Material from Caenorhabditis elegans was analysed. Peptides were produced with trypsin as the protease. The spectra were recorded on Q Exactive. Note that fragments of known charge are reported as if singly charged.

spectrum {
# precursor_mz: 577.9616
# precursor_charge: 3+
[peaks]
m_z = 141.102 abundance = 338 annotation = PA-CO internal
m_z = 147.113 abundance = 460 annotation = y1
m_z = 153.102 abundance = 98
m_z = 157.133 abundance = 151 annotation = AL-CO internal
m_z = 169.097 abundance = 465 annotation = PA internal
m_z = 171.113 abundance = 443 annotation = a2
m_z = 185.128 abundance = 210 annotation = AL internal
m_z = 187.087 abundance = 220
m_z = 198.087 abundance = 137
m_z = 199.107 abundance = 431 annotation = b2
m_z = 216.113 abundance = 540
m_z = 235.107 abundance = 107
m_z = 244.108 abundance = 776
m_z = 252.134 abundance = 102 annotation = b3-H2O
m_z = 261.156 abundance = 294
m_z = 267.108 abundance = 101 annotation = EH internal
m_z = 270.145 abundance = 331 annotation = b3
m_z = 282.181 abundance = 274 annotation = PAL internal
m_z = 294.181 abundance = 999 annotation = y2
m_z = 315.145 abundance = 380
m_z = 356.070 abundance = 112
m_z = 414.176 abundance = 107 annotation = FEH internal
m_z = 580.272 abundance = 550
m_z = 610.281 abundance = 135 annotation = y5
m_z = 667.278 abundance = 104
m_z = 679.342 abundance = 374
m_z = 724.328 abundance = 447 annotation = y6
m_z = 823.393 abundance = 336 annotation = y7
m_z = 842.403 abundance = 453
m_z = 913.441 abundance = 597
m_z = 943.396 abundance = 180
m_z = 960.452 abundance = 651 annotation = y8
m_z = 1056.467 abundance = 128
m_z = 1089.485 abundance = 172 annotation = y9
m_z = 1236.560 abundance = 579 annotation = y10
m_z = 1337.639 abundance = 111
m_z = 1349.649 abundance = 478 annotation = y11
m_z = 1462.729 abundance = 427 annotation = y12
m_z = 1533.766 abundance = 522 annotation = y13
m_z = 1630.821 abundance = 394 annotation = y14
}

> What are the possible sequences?
TPALIFEHVNNSDFK (prob. 99%)

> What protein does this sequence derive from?
Casein kinase II subunit alpha (kin-3, P18334), residues 107 to 121.

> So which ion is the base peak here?
m/z: 294.181 | Ion: y2 | Description: the last 2 residues (FK), charge 1+

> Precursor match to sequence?
The deviation from the calculated m/z of 577.9615 is +0.1 ppm.

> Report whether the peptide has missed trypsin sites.
None present.